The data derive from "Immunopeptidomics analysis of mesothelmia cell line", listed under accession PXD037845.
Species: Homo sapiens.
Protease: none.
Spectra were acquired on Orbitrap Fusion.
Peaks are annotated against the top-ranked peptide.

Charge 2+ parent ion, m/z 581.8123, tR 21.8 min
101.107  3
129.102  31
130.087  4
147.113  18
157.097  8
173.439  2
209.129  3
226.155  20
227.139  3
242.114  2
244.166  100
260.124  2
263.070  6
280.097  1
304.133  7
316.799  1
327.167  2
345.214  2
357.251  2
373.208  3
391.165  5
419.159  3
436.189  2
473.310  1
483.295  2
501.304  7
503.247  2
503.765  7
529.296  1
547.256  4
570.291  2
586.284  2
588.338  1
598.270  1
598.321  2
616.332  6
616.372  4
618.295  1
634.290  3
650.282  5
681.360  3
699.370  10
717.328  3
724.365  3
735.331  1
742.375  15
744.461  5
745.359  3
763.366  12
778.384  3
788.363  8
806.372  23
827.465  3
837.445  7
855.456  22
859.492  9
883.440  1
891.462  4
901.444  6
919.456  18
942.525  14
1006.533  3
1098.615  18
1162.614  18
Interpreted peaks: 147.113 -> y1, 244.166 -> y2, 357.251 -> y3, 616.372 -> y6, 744.461 -> y7, 859.492 -> y8, 1006.533 -> y9, 503.765 -> y9++, 157.097 -> b2, 304.133 -> b3, 419.159 -> b4, 547.256 -> b5, 634.290 -> b6, 735.331 -> b7, 806.372 -> b8, 919.456 -> b9, 130.087 -> y1-NH3, 226.155 -> y2-H2O, 227.139 -> y2-NH3, 942.525 -> y9-CH4SO, 570.291 -> b6-CH4SO, 717.328 -> b7-H2O, 742.375 -> b8-CH4SO, 788.363 -> b8-H2O, 855.456 -> b9-CH4SO, 901.444 -> b9-H2O, 129.102 -> a2, 391.165 -> a4, 891.462 -> a9, 1162.614 -> precursor, 242.114 -> internal STA-H2O, 260.124 -> internal STA, 263.070 -> internal M(+15.99)D, 373.208 -> internal STAI, 101.107 -> K immonium
Likeliest peptide: GVM(+15.99)DKSTAIPK (99%)
Modifications: oxidation on M3
Elemental formula: C49H87N13O17S
Calculated mass: 1161.6064 Da
Precursor error: +3.2 ppm
Intensity explained: 78%
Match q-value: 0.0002
Organism: Homo sapiens
Precursor neutral mass: 1161.610 Da
Order not fixed by the main ion series: G1-V2